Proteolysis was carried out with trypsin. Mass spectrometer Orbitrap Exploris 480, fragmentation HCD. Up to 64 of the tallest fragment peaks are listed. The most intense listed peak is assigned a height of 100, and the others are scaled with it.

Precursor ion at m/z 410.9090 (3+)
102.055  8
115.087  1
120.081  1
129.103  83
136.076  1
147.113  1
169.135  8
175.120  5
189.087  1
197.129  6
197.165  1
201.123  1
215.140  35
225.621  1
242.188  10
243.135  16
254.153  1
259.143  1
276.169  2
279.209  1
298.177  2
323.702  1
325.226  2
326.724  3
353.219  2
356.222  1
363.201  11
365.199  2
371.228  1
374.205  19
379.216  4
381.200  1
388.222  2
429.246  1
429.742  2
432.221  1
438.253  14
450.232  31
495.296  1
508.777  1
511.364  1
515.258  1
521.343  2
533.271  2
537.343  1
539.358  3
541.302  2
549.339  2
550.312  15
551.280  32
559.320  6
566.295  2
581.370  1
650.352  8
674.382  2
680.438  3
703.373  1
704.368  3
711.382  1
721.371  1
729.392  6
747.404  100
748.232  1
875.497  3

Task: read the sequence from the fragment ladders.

Precursor neutral mass is 1229.705 Da (m/z 410.9090, charge state 3+).

Reading from the C-terminal end, the y series starts at water plus a proton (19.018):
y1 175.120: +156.102 = R
y2 276.169: +101.049 = T
y3 363.201: +87.032 = S
y4 450.232: +87.031 = S
y5 551.280: +101.048 = T
y6 650.352: +99.072 = V
y7 747.404: +97.052 = P
y8 875.497: +128.093 = K
What remains between the final y ion and the whole peptide (MH+)? 355.22 = a stretch of undetermined residues

Beginning at a proton (1.007), read the b ions from the N-terminus:
b2 243.135: +242.128 = a gap that fits E + L/I, or K + N (order open)
b3 356.222: +113.087 = L/I
b5 581.370: +225.148 = a gap that fits K + P (order open)
b6 680.438: +99.068 = V

So far the sequence reads [242.128]LKPVTSSTR, with masses in place of the unread parts. L is written for L/I.

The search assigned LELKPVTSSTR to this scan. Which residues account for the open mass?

Gap 242.128 -> LE (242.127)
The whole peptide comes to 1229.698 Da, against 1229.705 measured.

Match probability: 0.99
What each peak is: {"102.055": "Imm-E", "169.135": "internal-PV-CO", "175.120": "y1", "189.087": "internal-TS", "197.129": "internal-PV", "201.123": "internal-VT", "215.140": "a2", "225.621": "y4++", "242.188": "internal-LK", "243.135": "b2", "259.143": "y2-NH3", "276.169": "y2", "298.177": "internal-PVT", "325.226": "internal-KPV", "356.222": "b3", "363.201": "y3", "365.199": "y7-H2O++", "374.205": "y7++", "429.246": "y8-H2O++", "429.742": "y8-NH3++", "432.221": "y4-H2O", "438.253": "y8++", "450.232": "y4", "533.271": "y5-H2O", "550.312": "y10-H2O++", "551.280": "y5", "559.320": "y10++", "581.370": "b5", "650.352": "y6", "680.438": "b6", "729.392": "y7-H2O", "747.404": "y7", "875.497": "y8"}